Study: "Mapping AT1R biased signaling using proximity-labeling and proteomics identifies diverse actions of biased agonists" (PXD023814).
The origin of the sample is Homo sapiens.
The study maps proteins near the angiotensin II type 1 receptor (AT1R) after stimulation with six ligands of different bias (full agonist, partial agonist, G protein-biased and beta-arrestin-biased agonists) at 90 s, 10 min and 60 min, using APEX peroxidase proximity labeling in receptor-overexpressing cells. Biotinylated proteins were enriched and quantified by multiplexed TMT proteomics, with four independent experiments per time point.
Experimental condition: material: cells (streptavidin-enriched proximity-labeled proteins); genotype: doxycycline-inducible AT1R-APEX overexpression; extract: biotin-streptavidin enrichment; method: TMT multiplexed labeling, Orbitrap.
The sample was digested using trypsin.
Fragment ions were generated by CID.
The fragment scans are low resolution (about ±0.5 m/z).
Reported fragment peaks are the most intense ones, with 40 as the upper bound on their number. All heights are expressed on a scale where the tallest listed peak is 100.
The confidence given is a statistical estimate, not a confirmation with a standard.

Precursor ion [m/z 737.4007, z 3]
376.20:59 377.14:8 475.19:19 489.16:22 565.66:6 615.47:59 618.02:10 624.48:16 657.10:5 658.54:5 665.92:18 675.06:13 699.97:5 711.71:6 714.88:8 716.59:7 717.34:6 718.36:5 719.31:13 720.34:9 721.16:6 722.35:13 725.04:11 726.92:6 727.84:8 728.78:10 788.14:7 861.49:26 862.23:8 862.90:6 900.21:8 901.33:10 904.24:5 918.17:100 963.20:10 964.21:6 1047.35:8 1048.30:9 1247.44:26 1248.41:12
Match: (+229.16)-DLVDDIFTVTEDEIK(+229.16)
Certainty: 99%
Alternative assignments: none found
Mods: a TMT 6/10/11-plex tag on the N-terminus and a TMT 6/10/11-plex tag on K15
Elemental formula: C93[13C]8H162N18[15N]2O34
Theoretical neutral mass: 2209.1771 Da
Mass error: +1.4 ppm
Share of listed intensity explained: 70%
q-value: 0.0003
Precursor neutral mass: 2209.180 Da
Stretches of unproven order: D1-I6, T8-V9, E11-D12
Peaks accounted for:
y1	376.20
y2	489.16
y3	618.02
y5	862.23
y6	963.20
b6	900.21
b7	1047.35
b9	1247.44
b9++	624.48
b10++	675.06
b13++	861.49
b14++	918.17
b8-H2O++	565.66
b9-H2O++	615.47
b10-H2O++	665.92
y1 iso1	377.14
y6 iso1	964.21
b9 iso1	1248.41